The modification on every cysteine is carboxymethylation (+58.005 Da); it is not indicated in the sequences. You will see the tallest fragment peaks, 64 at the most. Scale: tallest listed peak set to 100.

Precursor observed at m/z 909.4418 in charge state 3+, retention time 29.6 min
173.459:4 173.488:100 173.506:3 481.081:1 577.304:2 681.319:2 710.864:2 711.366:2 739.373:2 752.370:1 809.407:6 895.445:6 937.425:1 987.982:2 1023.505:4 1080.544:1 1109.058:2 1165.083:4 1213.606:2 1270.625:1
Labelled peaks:
y11^2: 577.30
y14^2 +PP(+15.99)G: 710.86
y15^2 +G: 739.37
y19^2: 895.45
y21^2 +GQ: 987.98
y22^2 +A: 1023.51
y25^2 +P(+15.99)GI: 1165.08
y26^2 +P: 1213.61
y28^2 +GG: 1270.63
b8: 681.32
b11 +AGQ: 937.43
y17-18^2: 809.41
y14^2 13C: 711.37
What it could be:
  GEGGPP(+15.99)GIAGQPGGTGPP(+15.99)GPP(+15.99)GP(+15.99)QGVKGER: less likely
  GEGGPP(+15.99)GIAGQPGGTGPP(+15.99)GP(+15.99)P(+15.99)GPQGVKGER: less likely
These differ only in where the modification sits.

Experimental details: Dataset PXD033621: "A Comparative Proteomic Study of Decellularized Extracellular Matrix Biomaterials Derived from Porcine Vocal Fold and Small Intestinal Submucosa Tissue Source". The sample was sourced from Sus scrofa. Protease used: trypsin. Tandem mass spectra were obtained on Orbitrap Fusion.